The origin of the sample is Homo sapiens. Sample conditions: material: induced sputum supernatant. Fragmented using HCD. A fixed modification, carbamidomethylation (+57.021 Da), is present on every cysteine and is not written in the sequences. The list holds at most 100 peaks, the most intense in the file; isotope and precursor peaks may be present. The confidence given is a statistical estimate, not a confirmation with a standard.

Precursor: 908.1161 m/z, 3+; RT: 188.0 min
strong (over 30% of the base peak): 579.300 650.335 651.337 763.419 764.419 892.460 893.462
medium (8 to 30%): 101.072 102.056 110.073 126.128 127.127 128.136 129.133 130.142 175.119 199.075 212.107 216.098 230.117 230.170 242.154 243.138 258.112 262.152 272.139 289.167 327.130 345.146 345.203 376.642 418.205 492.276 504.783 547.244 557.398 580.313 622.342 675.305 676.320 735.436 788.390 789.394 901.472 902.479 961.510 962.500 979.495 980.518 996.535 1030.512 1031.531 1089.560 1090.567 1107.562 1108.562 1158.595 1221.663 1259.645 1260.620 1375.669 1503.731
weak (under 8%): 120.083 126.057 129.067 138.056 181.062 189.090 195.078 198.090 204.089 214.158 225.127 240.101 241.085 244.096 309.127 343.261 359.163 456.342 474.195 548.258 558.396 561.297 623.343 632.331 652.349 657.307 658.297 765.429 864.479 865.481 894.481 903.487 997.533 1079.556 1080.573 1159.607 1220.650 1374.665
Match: TKDFSALESQLQDTQELLQEENR
Confidence: 0.99
PTMs: none
Molecular formula: C114H184N32O45
Protein's organism: Homo sapiens
Measured neutral mass: 2721.326 Da
Stretches of unproven order: T1-Q12
Fragment annotation: 101.07 = imm. Q | 102.06 = imm. E | 120.08 = imm. F | 175.12 = y1 | 272.14 = y2-17 | 289.17 = y2 | 418.21 = y3 | 547.24 = y4 | 657.31 = y5-18 | 675.31 = y5 | 788.39 = y6 | 789.39 = y6 13C | 901.47 = y7 | 902.48 = y7 13C | 903.49 = y7 13C2 | 1030.51 = y8 | 1079.56 = b19-18^2 | 1158.60 = y9 | 1159.61 = y9 13C | 1259.65 = y10 | 1374.67 = y11 | 1375.67 = y11 13C